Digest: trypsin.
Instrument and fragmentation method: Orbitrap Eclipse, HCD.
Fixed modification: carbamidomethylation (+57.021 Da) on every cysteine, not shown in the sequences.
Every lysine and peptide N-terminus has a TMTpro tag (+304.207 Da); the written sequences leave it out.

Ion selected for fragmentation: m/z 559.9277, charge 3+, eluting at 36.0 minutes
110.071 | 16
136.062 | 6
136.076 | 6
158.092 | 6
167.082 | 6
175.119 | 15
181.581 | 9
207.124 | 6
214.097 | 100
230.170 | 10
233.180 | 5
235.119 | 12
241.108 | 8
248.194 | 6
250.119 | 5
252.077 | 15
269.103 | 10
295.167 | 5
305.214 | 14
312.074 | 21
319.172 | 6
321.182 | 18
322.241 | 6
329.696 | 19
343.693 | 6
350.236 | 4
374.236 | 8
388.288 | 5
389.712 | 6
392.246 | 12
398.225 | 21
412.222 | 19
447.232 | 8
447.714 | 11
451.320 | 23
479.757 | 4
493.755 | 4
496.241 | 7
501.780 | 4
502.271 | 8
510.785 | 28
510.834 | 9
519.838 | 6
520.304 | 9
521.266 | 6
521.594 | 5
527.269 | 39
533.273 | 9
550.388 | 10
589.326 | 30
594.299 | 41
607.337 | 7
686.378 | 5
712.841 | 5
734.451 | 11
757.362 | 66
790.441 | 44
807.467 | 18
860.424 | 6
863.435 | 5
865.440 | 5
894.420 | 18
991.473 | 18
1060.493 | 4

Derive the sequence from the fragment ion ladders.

Precursor m/z 559.9277, charge 3+, neutral mass 1676.761 Da.

In the y series, reading runs from the C-terminus and begins at water plus a proton (19.018):
y1 175.119: +156.101 = R
y3 319.172: +144.053 = a gap, perhaps G + S
y4 447.232: +128.060 = Q
y5 594.299: +147.067 = F
y6 757.362: +163.063 = Y
y7 894.420: +137.058 = H
y8 991.473: +97.053 = P
From the last y ion up to MH+: 686.30 = an unresolved gap

b ions, from the N-terminus, starting at a proton (1.007):
b1 392.246: +391.239 = S with the terminal +304.21
b2 520.304: +128.058 = Q

Across the two ladders, b 520.304 to the complement of y 991.473: 167.00 = S(+79.97)

Result: SQS[+79.9663]PHYFQ[144.053 Da]R, incomplete where a mass is shown.

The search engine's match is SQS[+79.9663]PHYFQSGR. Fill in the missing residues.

Gap 144.053 -> SG (144.053)
Its calculated mass is 1676.763 Da, and the precursor gives 1676.761.

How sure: 0.99
Ion assignments: 757.362 = y6; 594.299 = y5; 527.269 = p-98^3; 589.326 = b3-98; 412.222 = b5-98^2; 894.420 = y7; 991.473 = y8; 110.071 = immonium H; 175.119 = y1; 305.214 = tag ion; 392.246 = b1; 447.714 = y7^2; 520.304 = b2; 447.232 = y4; 496.241 = y8^2; 158.092 = y1-17; 319.172 = y3; 136.076 = immonium Y; 686.378 = b4-98; 1060.493 = y9-98; 493.755 = b6-98^2